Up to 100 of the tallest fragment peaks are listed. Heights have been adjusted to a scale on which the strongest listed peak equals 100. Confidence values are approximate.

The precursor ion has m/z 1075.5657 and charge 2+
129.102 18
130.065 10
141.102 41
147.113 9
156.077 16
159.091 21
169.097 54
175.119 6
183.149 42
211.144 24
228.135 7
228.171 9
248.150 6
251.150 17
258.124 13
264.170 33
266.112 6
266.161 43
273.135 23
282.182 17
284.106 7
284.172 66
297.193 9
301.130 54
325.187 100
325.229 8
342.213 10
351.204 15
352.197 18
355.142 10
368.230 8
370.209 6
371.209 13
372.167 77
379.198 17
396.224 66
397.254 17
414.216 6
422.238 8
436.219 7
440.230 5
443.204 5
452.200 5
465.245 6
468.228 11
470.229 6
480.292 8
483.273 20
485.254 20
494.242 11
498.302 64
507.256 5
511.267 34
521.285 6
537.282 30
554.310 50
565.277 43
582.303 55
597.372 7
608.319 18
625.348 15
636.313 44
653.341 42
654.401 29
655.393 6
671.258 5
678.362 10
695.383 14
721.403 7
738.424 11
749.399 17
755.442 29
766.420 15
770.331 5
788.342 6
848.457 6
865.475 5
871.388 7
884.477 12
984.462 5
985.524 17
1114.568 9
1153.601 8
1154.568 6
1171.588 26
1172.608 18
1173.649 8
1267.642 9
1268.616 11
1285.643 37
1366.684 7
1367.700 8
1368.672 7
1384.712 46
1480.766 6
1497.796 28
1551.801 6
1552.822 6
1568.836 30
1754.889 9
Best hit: APINWAIVNGETETGVTLHK (99%)
Modifications: none | Monoisotopic mass: 2149.1168 Da | Backbone bonds with an ion: 18 of 19 | From protein: Bifunctional polymyxin resistance protein ArnA (arnA, B4ETL7) | Position in protein: 115-134 | Neutral mass: 2149.117 Da | Residues the ladder does not order: A1-P2
Ions assigned: 129.102 [y1-H2O], 141.102 [a2], 147.113 [y1], 159.091 [immonium W], 169.097 [b2], 183.149 [internal PI-CO], 211.144 [internal PI], 228.135 [internal IN], 251.150 [internal LH], 258.124 [internal WA], 264.170 [b3-H2O], 266.161 [y2-H2O], 273.135 [internal NW-CO], 282.182 [b3], 284.172 [y2], 301.130 [internal NW], 325.187 [internal PIN], 352.197 [internal TLH], 368.230 [a4], 371.209 [internal WAI], 372.167 [internal NWA], 379.198 [b4-NH3], 396.224 [b4], 397.254 [y3], 414.216 [internal INW], 480.292 [y4-H2O], 485.254 [internal INWA], 498.302 [y4], 511.267 [internal PINW], 554.310 [a5], 565.277 [b5-NH3], 582.303 [b5], 597.372 [y5], 625.348 [a6], 636.313 [b6-NH3], 653.341 [b6], 654.401 [y6], 695.383 [internal PINWAI], 738.424 [y7-NH3], 749.399 [y14^2], 755.442 [y7], 766.420 [b7], 848.457 [b8-NH3], 884.477 [y8], 985.524 [y9], 1114.568 [y10], 1153.601 [y11-H2O], 1154.568 [y11-NH3], 1171.588 [y11], 1267.642 [y12-H2O], 1268.616 [y12-NH3], 1285.643 [y12], 1366.684 [y13-H2O], 1367.700 [y13-NH3], 1384.712 [y13], 1480.766 [y14-NH3], 1497.796 [y14], 1551.801 [y15-NH3], 1568.836 [y15], 1754.889 [y16]

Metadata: Species listed for the study: Candida albicans and Proteus mirabilis HI4320. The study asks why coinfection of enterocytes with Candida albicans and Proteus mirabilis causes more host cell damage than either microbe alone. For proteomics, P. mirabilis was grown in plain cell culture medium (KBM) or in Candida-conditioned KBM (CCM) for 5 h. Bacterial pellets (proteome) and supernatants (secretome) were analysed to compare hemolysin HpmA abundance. Sample conditions: strain: HI4320; medium: KBM cell culture medium; treatment: none (unconditioned medium); time: 5 h. Peptides were generated by digestion with trypsin. Instrument: Q Exactive HF.